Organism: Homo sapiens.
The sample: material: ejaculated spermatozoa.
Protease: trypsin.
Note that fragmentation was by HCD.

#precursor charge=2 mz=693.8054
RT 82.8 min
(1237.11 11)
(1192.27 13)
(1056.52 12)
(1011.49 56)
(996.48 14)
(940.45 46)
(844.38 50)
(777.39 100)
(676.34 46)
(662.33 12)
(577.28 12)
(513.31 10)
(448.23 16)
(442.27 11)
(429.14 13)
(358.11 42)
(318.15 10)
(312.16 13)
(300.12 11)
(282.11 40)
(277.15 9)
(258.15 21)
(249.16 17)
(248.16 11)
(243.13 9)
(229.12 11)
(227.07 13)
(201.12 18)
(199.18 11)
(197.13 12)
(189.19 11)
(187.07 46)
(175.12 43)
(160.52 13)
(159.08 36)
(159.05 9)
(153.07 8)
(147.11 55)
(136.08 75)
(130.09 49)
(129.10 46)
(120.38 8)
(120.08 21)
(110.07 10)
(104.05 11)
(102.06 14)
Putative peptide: EN(deam)MAYTVEC(cam)LR (very high)
PTMs: deamidation on N2 and carbamidomethylation on C9 | Theoretical neutral mass: 1385.5955 Da | Protein: Cytochrome b-c1 complex subunit 2, mitochondrial (UQCRC2, P22695) | Protein positions: 117-127 | Precursor neutral mass: 1385.596 Da | Order not fixed by the main ion series: E1-M3, C9-L10
Peak labels: y1 +R 175.12 | y3 +C(cam)L 448.23 | y4 +E 577.28 | y5 +V 676.34 | y6 +T 777.39 | y7 +Y 940.45 | y8 +A 1011.49 | b2-18 227.07 | b3-18 358.11 | b4-18 429.14 | a1 102.06 | int. TV 201.12 | int. VE 229.12 | immonium M 104.05 | immonium Y 136.08